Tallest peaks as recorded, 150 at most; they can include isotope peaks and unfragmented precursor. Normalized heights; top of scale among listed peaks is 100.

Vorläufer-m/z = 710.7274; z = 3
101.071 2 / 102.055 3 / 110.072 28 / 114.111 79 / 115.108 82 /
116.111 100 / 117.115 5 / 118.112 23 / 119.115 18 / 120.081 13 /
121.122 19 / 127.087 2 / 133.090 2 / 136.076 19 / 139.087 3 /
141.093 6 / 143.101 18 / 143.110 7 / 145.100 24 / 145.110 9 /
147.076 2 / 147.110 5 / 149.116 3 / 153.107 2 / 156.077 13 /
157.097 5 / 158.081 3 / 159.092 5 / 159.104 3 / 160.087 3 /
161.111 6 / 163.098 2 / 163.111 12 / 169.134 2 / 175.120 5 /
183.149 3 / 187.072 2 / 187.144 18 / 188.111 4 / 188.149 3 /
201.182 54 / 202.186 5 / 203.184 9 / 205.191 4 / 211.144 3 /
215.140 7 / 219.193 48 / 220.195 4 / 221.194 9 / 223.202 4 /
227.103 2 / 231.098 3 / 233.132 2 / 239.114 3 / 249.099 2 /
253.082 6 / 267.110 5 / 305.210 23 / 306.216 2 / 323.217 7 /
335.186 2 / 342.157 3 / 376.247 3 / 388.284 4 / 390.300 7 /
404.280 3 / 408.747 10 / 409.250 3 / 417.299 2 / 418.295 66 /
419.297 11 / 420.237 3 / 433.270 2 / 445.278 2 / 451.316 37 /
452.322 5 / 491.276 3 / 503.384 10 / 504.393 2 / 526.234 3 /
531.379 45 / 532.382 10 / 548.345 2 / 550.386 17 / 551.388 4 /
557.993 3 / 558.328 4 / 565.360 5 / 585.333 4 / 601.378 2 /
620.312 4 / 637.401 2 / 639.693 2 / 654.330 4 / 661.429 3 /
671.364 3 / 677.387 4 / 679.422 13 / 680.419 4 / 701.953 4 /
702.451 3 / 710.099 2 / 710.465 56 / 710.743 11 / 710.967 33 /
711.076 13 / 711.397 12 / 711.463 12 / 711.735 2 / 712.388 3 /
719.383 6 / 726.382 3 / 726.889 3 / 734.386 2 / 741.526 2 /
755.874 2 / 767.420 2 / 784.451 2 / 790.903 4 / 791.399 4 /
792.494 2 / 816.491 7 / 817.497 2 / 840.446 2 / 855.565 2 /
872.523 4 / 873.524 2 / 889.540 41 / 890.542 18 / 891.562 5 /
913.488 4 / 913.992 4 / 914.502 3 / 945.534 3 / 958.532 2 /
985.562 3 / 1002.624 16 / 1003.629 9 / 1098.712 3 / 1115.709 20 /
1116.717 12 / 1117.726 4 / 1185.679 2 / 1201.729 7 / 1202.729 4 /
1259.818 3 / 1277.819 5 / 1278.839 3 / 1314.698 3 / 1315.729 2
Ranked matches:
* TLEDK[+304.2054]FFEHEVK[+304.2054]	very high
PTMs: an iTRAQ 8-plex tag on K5 and an iTRAQ 8-plex tag on K12; Mass error: -0.7 ppm; Matched intensity: 35%; Backbone bonds with an ion: 6 of 11; Taxon: Penaeus vannamei; Residues whose order the peaks leave open: T1-L2, E3-F7
Identified fragments:
102.06 → immonium E
110.07 → immonium H
114.11 → reporter
115.11 → reporter
116.11 → reporter
117.12 → reporter
118.11 → reporter
119.12 → reporter
121.12 → reporter
187.14 → a2
188.15 → a2 13C
215.14 → b2
408.75 → y4++
409.25 → y4++ 13C
451.32 → y1
452.32 → y1 13C
550.39 → y2
551.39 → y2 13C
661.43 → y3-H2O
679.42 → y3
680.42 → y3 13C
726.38 → b9++
726.89 → b9++ 13C
790.90 → b10++
791.40 → b10++ 13C
816.49 → y4
817.50 → y4 13C
840.45 → b11++
945.53 → y5
958.53 → y10++
1314.70 → b8

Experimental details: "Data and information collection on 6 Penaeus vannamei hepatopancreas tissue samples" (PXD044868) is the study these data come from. Species: Penaeus vannamei. Experimental condition: material: hepatopancreas; treatment: white spot syndrome virus infection; time: 12 h post infection. Protease used: trypsin. Instrument = Q Exactive HF.